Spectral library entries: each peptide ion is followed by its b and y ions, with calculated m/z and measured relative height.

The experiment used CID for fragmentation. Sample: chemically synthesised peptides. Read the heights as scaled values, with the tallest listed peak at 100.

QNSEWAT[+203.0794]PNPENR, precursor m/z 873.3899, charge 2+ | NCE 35
289.162,4 "y2";459.183,5 "b4";515.257,20 "y4";629.300,5 "y5";
644.302,2 "y9^2+";645.263,10 "b5";716.300,22 "b6";726.353,100 "y6";
752.339,2 "y11^2+";809.361,7 "y12^2+";1020.427,5 "b7";1030.480,12 "y7";
1101.517,7 "y8";1231.523,1 "b9";1287.596,6 "y9";1503.671,15 "y11"

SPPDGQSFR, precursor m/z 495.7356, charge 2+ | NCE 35
185.092,17 "b2";282.145,2 "b3";322.187,1 "y2";397.172,4 "b4";
403.693,58 "y7^2+";409.219,4 "y3";452.220,31 "y8^2+";537.278,2 "y4";
582.252,2 "b6";594.299,9 "y5";709.326,8 "y6";806.379,100 "y7"

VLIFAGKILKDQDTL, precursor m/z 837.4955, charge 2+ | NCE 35
326.244,10 "b3";348.177,2 "y3";473.312,7 "b4";476.235,5 "y4";
478.321,1 "b9^2+";537.314,1 "y9^2+";542.368,2 "b10^2+";544.349,14 "b5";
565.824,5 "y10^2+";591.262,11 "y5";599.882,18 "b11^2+";601.371,13 "b6";
663.911,12 "b12^2+";674.877,42 "y12^2+";719.357,56 "y6";721.424,100 "b13^2+";
729.466,18 "b7";731.419,51 "y13^2+";771.948,51 "b14^2+";787.961,14 "y14^2+";
842.550,17 "b8";945.525,36 "y8";955.634,63 "b9";1073.620,15 "y9";
1083.729,29 "b10";1130.642,51 "y10";1198.756,24 "b11";1201.679,32 "y11";
1326.814,5 "b12";1348.747,24 "y12";1441.841,4 "b13";1461.831,5 "y13"

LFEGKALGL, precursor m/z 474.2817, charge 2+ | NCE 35
189.123,6 "y2";261.160,43 "b2";302.207,1 "y3";373.245,2 "y4";
390.202,11 "b3";408.734,11 "b8^2+";417.740,10 "y8^2+";447.224,2 "b4";
501.340,2 "y5";558.361,25 "y6";575.319,2 "b5";646.356,3 "b6";
687.404,100 "y7";759.440,14 "b7";816.461,7 "b8";834.472,6 "y8"

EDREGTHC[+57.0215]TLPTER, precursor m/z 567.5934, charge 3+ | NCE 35
175.119,5 "y1";245.077,3 "b2";251.635,4 "y4^2+";358.701,3 "y6^2+";
401.178,2 "b3";405.209,5 "y3";413.178,31 "b7^2+";438.716,17 "y7^2+";
493.193,34 "b8^2+";502.262,100 "y4";507.245,9 "y8^2+";530.221,13 "b4";
543.717,17 "b9^2+";586.280,10 "y10^2+";587.242,9 "b5";600.259,23 "b10^2+";
615.346,28 "y5";648.786,2 "b11^2+";650.801,1 "y11^2+";688.290,11 "b6";
699.309,3 "b12^2+";716.394,54 "y6";728.852,3 "y12^2+";763.831,9 "b13^2+";
786.365,2 "y13^2+";825.349,20 "b7";876.424,32 "y7";1199.511,2 "b10"

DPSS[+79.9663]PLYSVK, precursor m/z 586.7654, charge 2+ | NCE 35
213.087,9 "b2";246.181,4 "y2";300.119,7 "b3";333.213,41 "y3";
353.710,1 "y6^2+";437.210,2 "y7^2+";467.117,7 "b4";480.726,8 "y8^2+";
496.277,20 "y4";529.252,100 "y9^2+";564.170,3 "b5";609.361,3 "y5";
677.254,6 "b6";706.413,42 "y6";840.318,15 "b7";873.412,14 "y7";
927.350,3 "b8";960.444,17 "y8";1026.418,5 "b9"

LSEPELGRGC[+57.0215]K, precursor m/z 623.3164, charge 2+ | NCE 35
201.123,2 "b2";330.166,1 "b3";345.689,2 "y6^2+";364.165,3 "y3";
410.211,1 "y7^2+";441.738,1 "b8^2+";458.737,100 "y8^2+";520.266,3 "y4";
523.258,16 "y9^2+";550.264,1 "b10^2+";556.261,4 "b5";566.774,24 "y10^2+";
577.287,19 "y5";669.345,1 "b6";690.372,16 "y6";726.367,2 "b7";
819.414,4 "y7";882.468,4 "b8";916.467,59 "y8";939.489,1 "b9";
1045.510,4 "y9";1099.520,3 "b10"

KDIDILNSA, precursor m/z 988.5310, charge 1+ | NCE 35
357.213,17 "b3";404.214,2 "y4";472.240,33 "b4";517.298,4 "y5";
585.324,61 "b5";632.325,2 "y6";698.408,100 "b6";745.409,5 "y7";
812.451,47 "b7";860.436,1 "y8";899.483,73 "b8"